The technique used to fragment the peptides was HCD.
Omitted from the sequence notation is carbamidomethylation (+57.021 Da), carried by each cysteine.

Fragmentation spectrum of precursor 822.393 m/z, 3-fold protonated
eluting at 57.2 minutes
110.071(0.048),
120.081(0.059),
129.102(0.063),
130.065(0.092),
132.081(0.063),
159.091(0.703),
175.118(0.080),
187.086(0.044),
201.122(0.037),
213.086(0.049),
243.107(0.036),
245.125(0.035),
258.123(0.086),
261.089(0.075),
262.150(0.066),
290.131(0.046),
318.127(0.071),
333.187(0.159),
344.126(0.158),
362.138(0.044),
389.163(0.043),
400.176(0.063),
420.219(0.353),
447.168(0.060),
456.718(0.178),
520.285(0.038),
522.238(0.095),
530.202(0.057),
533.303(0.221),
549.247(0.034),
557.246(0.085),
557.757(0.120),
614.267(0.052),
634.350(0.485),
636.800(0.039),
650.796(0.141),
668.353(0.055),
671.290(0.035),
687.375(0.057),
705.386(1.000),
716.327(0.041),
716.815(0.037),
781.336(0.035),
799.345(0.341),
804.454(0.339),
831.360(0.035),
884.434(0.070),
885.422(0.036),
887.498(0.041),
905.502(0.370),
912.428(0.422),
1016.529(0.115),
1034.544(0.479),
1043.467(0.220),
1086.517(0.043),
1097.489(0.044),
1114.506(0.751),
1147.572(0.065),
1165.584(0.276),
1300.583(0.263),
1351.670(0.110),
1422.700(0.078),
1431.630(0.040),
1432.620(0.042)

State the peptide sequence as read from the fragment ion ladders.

The precursor at m/z 822.393, charge 3+, has a neutral mass of 2464.157 Da.

Start at 19.018 (water plus a proton) and follow the y series from the C-terminus:
y1 175.118: +156.100 = R
y2 262.150: +87.032 = S
y3 333.187: +71.037 = A
y4 420.219: +87.032 = S
y5 533.303: +113.084 = L/I
y6 634.350: +101.047 = T
y7 705.386: +71.036 = A
y8 804.454: +99.068 = V
y9 905.502: +101.048 = T
y10 1034.544: +129.042 = E
y11 1165.584: +131.040 = M
y12 1351.670: +186.086 = W
y13 1422.700: +71.030 = A
Intact peptide (MH+) less the final y ion: 1042.46 = residues not identified by this step

Starting from a proton (1.007), the b series reads from the N-terminus:
b(n) 557.246: +556.239 = residues not identified by this step
b(n) 614.267: +57.021 = G
b(n) 671.290: +57.023 = G
b(n) 799.345: +128.055 = Q
b(n) 912.428: +113.083 = L/I
b(n) 1043.467: +131.039 = M
b(n) 1114.506: +71.039 = A
b(n) 1300.583: +186.077 = W
b(n) 1431.630: +131.047 = M

Putting the steps together: <gap 556.239>GGQLMAWMETVATLSASR. This is not a full sequence. Leu and Ile weigh the same, so both are written L.

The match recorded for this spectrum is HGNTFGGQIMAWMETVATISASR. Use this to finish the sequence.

556.239 = HGNTF (calculated 556.239)
Peptide mass: 2464.163 Da (calculated).

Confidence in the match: 99%
Peak assignments: 705.386 (y7); 1114.506 (b11); 159.091 (immonium W); 634.350 (y6); 1034.544 (y10); 912.428 (b9); 905.502 (y9); 420.219 (y4); 799.345 (b8); 804.454 (y8); 1165.584 (y11); 1300.583 (b12); 533.303 (y5); 1043.467 (b10); 456.718 (b9++); 333.187 (y3); 344.126 (MET-H2O internal); 650.796 (b12++); 557.757 (b11++); 1016.529 (y10-H2O); 1351.670 (y12); 522.238 (b10++); 258.123 (AW internal); 557.246 (b5); 175.118 (y1); 1422.700 (y13); 261.089 (ME internal); 318.127 (WM internal); 884.434 (a9); 262.150 (y2); 1147.572 (y11-H2O); 400.176 (b8++); 447.168 (WME internal); 120.081 (immonium F); 687.375 (y7-H2O); 614.267 (b6); 110.071 (immonium H); 290.131 (WM-CO internal); 1097.489 (b11-NH3); 362.138 (MET internal); 389.163 (MAW internal); 1086.517 (a11); 887.498 (y9-H2O); 1431.630 (b13); 201.122 (TV internal); 243.107 (GGQ internal); 671.290 (b7); 781.336 (b8-H2O); 245.125 (y2-NH3); 831.360 (b15++); 549.247 (b11-NH3++)